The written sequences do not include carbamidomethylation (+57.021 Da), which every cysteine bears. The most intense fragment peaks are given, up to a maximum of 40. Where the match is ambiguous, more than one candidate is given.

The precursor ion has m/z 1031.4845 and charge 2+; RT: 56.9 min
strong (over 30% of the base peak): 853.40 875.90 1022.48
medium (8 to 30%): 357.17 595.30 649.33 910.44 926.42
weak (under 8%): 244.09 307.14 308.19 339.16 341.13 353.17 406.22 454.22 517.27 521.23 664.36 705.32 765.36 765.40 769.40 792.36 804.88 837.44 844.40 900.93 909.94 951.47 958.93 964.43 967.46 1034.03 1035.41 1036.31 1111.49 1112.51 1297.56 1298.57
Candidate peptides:
#1 ENLPPLTADFAEDKDVCK | 99%
Calculated mass: 2060.9725 Da | Precursor mass error: -8.7 ppm | Matched intensity: 73% | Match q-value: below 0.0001 | Precursor neutral mass: 2060.954 Da | Order taken from the database: E1-N2, P5-L6, A8-D9, A11-D13, C17-K18
Peak annotations:
307.14,y_2+
406.22,y_3+
521.23,y_4+
649.33,y_5+
964.43,y_8+
1111.49,y_9+
1297.56,y_11+
804.88,y_14++
853.40,y_15++
909.94,y_16++
244.09,b_2+
357.17,b_3+
454.22,b_4+
664.36,b_6+
765.40,b_7+
951.47,b_9+
844.40,y_15-H2O++
900.93,y_16-H2O++
339.16,b_3-H2O+
1022.48,precursor-H2O++
308.19,internal-LPP
595.30,internal-PPLTAD
910.44,y_16++ isotope
1298.57,y_11+ isotope

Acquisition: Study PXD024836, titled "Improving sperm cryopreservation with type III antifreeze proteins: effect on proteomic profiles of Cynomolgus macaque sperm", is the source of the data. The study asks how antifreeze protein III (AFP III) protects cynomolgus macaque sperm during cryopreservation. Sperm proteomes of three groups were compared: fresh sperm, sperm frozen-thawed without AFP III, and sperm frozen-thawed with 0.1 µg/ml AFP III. Recorded for this sample: organism: Macaca fascicularis; material: sperm. Protease for the digest: trypsin. Data acquired on timsTOF Pro.